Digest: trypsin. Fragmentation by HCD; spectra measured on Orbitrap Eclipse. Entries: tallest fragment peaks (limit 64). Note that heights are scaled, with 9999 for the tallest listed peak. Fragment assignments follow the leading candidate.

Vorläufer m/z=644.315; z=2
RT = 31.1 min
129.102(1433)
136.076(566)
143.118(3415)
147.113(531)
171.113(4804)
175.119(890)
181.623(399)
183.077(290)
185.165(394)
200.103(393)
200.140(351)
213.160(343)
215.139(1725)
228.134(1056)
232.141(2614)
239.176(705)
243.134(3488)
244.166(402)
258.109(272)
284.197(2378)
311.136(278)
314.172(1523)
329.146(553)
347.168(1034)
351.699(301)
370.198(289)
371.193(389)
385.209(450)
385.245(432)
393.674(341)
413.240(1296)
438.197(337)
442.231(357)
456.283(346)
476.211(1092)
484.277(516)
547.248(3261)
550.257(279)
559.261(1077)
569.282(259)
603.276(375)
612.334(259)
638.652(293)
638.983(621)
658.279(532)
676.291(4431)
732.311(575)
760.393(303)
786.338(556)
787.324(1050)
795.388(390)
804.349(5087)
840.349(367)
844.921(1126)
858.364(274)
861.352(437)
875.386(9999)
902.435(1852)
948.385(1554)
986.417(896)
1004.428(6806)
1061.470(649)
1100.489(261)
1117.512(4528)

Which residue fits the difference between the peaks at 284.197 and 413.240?
Observed 129.043, residue mass 129.043, matched to glutamate (E).

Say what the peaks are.
a2 (143.118) | b2 (171.113) | y1 (175.119) | int. VL-CO (185.165) | int. AQ (200.103) | int. VL (213.160) | int. LE-CO (215.139) | y2 (232.141) | int. LE (243.134) | int. QE (258.109) | b3 (284.197) | int. EAQ-H2O (311.136) | int. LEA (314.172) | int. EAQ (329.146) | y3 (347.168) | a4 (385.245) | y7-H2O++ (393.674) | b4 (413.240) | y8++ (438.197) | int. LEAQ (442.231) | a5 (456.283) | y4 (476.211) | b5 (484.277) | y5 (547.248) | y10-H2O++ (550.257) | y10++ (559.261) | b6 (612.334) | y6-H2O (658.279) | y6 (676.291) | y7-H2O (786.338) | y7-NH3 (787.324) | b8-NH3 (795.388) | y7 (804.349) | y8-NH3 (858.364) | y8 (875.386) | y9-H2O (986.417) | y9 (1004.428) | y10-NH3 (1100.489) | y10 (1117.512)

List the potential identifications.
AVLEAQEAEDGR (0.99)

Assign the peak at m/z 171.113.
The peak at m/z 171.113 is assigned to b2, which represents the first 2 residues (AV), charge 1+.

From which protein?
Nesprin-2 (Syne2, A0A9J7G3Y9), residues 3343 to 3354; number of other genes with the same peptide: 1.